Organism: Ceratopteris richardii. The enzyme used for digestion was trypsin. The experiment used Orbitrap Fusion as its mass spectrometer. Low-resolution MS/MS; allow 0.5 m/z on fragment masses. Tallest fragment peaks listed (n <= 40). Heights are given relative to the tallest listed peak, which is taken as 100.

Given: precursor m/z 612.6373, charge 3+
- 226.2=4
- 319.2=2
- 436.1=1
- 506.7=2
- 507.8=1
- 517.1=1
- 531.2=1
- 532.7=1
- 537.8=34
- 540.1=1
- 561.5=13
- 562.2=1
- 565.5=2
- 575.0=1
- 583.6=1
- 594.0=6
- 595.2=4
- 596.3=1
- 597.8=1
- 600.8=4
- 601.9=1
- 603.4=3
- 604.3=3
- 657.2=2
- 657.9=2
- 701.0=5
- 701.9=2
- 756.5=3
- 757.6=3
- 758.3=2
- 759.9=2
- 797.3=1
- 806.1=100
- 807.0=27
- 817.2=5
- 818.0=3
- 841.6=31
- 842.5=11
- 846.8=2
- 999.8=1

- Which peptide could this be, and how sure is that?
  GPAPLSLALAHC[Carbamidomethyl]DVDDGK [99%]

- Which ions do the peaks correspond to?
  b3	226.2
y3	319.2
y15+++	537.8
y16+++	561.5
y11++	600.8
y13++	701.0
y14++	757.6
y15++	806.1
b16++	817.2
y16++	841.6

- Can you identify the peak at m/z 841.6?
  You are looking at y16++ at m/z 841.6, which corresponds to the last 16 residues (APLSLALAHCDVDDGK), charge 2+.

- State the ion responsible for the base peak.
  m/z 806.1, ion y15++, the last 15 residues (PLSLALAHCDVDDGK), charge 2+.

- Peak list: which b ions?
  b3 and b16.

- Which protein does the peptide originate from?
  plastoquinol--plastocyanin reductase (KP509_17G073200, A0A8T2SX96), residues 194 to 211.